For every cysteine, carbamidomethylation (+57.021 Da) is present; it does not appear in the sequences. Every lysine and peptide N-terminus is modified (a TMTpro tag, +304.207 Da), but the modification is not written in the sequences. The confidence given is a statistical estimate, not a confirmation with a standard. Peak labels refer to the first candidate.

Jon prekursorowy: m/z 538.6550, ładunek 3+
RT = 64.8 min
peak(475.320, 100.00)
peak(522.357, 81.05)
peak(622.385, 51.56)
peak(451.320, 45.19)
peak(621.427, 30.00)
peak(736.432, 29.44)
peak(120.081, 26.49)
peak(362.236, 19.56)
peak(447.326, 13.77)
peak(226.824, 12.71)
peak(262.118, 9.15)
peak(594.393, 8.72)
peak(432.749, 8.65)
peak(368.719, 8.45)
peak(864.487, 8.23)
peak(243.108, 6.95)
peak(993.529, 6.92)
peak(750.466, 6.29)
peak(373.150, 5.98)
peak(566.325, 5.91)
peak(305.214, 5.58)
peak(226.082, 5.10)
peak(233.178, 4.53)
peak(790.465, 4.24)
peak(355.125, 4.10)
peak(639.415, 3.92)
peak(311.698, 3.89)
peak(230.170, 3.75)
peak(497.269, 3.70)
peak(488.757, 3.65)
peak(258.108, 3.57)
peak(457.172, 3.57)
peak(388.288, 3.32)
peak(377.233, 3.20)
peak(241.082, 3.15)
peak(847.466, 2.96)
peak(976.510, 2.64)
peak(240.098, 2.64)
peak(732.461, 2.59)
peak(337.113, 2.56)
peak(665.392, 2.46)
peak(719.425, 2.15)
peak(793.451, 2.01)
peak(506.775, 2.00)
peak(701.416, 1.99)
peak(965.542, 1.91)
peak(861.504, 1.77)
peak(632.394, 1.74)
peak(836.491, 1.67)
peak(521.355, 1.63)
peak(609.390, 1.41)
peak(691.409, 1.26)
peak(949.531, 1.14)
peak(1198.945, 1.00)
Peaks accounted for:
mz,ion
451.320,y1
522.357,y2
621.427,y3
750.466,y4
362.236,b1
475.320,b2
622.385,b3
736.432,b4
864.487,b5
993.529,b6
732.461,y4-H2O
861.504,y5-NH3
847.466,b5-NH3
976.510,b6-NH3
447.326,a2
594.393,a3
836.491,a5
965.542,a6
240.098,int QE-H2O
243.108,int NQ
258.108,int QE
262.118,int FN
120.081,imm F
305.214,whole tag
Top candidate: GLFNQEVAK [high]
Mods: only the fixed ones
Formula: C61[13C]14H122N14[15N]4O20
Intensity explained: 81%
Organism: Bdellovibrio bacteriovorus
Neutral mass: 1612.943 Da
Residues the ladder does not order: none
Probable co-eluting peptide: IVDSAITSAK/3 at m/z 538.33, with y3 609.390, b3 632.394, b4 719.425, b5 790.465

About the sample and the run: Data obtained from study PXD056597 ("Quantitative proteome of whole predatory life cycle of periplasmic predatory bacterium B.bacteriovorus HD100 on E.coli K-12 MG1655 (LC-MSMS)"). Taxonomy: Bdellovibrio bacteriovorus HD100. Conditions of this sample: strain: HD100 and K-12 MG1655; material: cell pellet; genotype: wild type; medium: Ca/HEPES buffer. Digest: trypsin. Instrument of acquisition: Orbitrap Fusion Lumos.